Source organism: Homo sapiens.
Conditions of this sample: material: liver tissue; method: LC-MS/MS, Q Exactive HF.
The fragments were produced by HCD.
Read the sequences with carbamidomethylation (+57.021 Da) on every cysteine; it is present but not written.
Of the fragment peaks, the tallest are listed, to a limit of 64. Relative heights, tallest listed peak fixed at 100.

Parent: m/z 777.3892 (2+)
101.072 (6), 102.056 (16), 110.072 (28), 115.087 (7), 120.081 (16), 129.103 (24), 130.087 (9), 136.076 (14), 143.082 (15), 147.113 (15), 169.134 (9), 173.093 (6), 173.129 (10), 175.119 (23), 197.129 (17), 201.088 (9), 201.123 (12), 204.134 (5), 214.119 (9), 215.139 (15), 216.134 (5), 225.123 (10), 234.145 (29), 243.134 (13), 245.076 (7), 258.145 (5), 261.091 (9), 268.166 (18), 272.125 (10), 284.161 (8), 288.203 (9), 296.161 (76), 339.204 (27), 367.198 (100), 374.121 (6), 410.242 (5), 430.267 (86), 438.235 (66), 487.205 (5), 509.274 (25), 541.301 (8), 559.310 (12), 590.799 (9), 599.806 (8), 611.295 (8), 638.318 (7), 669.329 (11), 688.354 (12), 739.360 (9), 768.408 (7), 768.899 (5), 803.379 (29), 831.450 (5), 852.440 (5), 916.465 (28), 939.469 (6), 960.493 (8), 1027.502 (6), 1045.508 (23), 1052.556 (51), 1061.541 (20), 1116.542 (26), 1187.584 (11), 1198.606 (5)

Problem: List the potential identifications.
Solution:
- [Gln->pyro-Glu]-QLAAAAEIDEEPVSK (confidence 0.99)

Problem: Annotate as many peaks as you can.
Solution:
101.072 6 imm(Q)
102.056 16 imm(E)
110.072 28 ?
115.087 7 int AA-CO
120.081 16 ?
129.103 24 y(1)-H2O
130.087 9 y(1)-NH3
136.076 14 ?
143.082 15 int AA
147.113 15 y(1)
169.134 9 ?
173.093 6 int AE-CO
173.129 10 ?
175.119 23 ?
197.129 17 a(2)
201.088 9 int AE
201.123 12 ?
204.134 5 ?
214.119 9 int AAA
215.139 15 int EI-CO
216.134 5 y(2)-H2O
225.123 10 b(2)
234.145 29 y(2)
243.134 13 int EI
245.076 7 int DE
258.145 5 ?
261.091 9 ?
268.166 18 a(3)
272.125 10 int AAE
284.161 8 int PVS
288.203 9 ?
296.161 76 b(3)
339.204 27 a(4)
367.198 100 b(4)
374.121 6 int DEE
410.242 5 a(5)
430.267 86 y(4)
438.235 66 b(5)
487.205 5 int EIDE
509.274 25 b(6)
541.301 8 y(5)-H2O
559.310 12 y(5)
590.799 9 ?
599.806 8 ?
611.295 8 ?
638.318 7 b(7)
669.329 11 ?
688.354 12 y(6)
739.360 9 ?
768.408 7 ?
768.899 5 ?
803.379 29 y(7)
831.450 5 ?
852.440 5 ?
916.465 28 y(8)
939.469 6 ?
960.493 8 ?
1027.502 6 y(9)-H2O
1045.508 23 y(9)
1052.556 51 ?
1061.541 20 ?
1116.542 26 y(10)
1187.584 11 y(11)
1198.606 5 ?

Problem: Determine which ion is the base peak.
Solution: The signal at m/z 367.198 corresponds to b(4), namely the first 4 residues (QLAA), charge 1+.

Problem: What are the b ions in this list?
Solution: b2, b3, b4, b5, b6 and b7.